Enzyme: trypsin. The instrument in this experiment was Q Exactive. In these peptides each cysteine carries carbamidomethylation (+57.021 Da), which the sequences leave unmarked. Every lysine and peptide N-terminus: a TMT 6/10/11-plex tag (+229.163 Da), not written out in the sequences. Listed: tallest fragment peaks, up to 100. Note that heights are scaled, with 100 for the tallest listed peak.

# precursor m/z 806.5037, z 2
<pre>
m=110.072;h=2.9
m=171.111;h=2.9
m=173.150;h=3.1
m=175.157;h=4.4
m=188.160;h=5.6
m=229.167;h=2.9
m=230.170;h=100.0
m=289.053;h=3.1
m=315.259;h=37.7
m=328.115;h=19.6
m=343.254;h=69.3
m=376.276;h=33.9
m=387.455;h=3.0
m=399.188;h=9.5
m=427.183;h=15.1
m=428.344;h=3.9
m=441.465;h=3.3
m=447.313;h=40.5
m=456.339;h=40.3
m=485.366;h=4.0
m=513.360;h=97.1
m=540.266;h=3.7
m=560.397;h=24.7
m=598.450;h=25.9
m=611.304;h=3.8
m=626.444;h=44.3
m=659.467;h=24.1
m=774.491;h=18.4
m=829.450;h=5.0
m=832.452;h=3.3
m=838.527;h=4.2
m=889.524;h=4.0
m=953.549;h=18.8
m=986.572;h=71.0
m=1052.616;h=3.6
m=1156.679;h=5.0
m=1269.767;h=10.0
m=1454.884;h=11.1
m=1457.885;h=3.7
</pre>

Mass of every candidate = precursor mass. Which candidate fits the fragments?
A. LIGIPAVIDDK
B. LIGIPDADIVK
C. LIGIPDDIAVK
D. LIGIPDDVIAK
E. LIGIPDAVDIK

Option D.

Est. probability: 0.99
Fragment annotation: 376.276: y1+, 447.313: y2+, 560.397: y3+, 659.467: y4+, 774.491: y5+, 889.524: y6+, 986.572: y7+, 1156.679: y9+, 1269.767: y10+, 343.254: b1+, 456.339: b2+, 513.360: b3+, 626.444: b4+, 838.527: b6+, 953.549: b7+, 1052.616: b8+, 315.259: a1+, 428.344: a2+, 485.366: a3+, 598.450: a4+, 171.111: IG internal, 328.115: PDD internal, 427.183: PDDV internal, 540.266: PDDVI internal, 611.304: PDDVIA internal, 230.170: cleaved tag